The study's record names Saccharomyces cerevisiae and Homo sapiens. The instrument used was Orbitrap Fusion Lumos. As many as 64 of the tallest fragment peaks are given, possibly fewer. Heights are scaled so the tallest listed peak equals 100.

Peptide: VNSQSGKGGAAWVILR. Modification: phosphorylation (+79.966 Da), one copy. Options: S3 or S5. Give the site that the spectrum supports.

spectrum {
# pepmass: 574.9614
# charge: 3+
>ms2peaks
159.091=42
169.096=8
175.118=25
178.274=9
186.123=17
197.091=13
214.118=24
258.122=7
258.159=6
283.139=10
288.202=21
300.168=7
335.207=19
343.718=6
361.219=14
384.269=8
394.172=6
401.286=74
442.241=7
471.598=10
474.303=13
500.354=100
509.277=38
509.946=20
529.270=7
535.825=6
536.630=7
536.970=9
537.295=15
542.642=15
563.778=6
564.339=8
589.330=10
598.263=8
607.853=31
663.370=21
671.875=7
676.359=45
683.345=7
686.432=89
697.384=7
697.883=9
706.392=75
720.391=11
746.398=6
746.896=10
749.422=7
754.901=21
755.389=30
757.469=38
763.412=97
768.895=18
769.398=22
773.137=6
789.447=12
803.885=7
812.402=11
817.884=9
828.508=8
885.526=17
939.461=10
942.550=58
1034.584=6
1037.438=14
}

The modification is on S3: VNS(+79.97)QSGKGGAAWVILR. On the basis of y12^2 at 607.853 and y13^2 at 671.875, the site that fits is S3, not S5.

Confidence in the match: 95%
What each peak is:
500.354  y4
763.412  y15-H3PO4^2
686.432  y5
706.392  y14-H3PO4^2
401.286  y3
942.550  y9
159.091  Imm-W
757.469  y6
607.853  y12^2
175.118  y1
214.118  b2
663.370  y13-NH3^2
288.202  y2
335.207  y5-NH3^2
885.526  y8
186.123  a2
1037.438  b11
197.091  b2-NH3
812.402  y15^2
283.139  b3-H3PO4
939.461  b11-H3PO4
828.508  y7
564.339  y11^2
300.168  internal GKGG
671.875  y13^2
258.122  internal AW
803.885  y15-NH3^2
683.345  b7-H3PO4
343.718  y5^2
535.825  y10^2